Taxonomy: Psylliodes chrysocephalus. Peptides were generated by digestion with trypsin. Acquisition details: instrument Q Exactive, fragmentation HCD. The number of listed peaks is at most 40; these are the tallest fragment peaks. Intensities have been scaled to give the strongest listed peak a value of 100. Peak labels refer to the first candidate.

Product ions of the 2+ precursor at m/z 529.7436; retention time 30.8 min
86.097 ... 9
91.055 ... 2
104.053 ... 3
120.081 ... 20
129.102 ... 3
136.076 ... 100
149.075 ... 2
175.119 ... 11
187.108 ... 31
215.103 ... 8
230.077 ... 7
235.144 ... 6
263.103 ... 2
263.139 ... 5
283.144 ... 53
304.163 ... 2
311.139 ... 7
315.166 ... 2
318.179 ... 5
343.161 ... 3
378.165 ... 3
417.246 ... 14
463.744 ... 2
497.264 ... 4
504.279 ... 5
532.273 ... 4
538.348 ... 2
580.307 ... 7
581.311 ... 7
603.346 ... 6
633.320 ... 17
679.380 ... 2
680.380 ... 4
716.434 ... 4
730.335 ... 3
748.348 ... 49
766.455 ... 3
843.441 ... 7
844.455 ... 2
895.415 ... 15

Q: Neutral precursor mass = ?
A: Computed: 1057.473 Da. Method: (m/z − 1.00728) × 2.

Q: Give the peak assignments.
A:
175.119 y1 +R
304.163 y2 +E
417.246 y3 +L
532.273 y4 +D
633.320 y5 +T
748.348 y6 +D
895.415 y7 +F
311.139 b2 +YF
730.335 y6-H2O
283.144 a2
263.103 int FD
86.097 L/I immonium
120.081 F immonium
136.076 Y immonium

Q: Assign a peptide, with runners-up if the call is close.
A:
#1 YFDTDLER | confident
Probable second peptide in the scan: DVYVYVGNK (2+), giving b2 215.103, y3 318.179, b3 378.165, y5 580.307, y6 679.380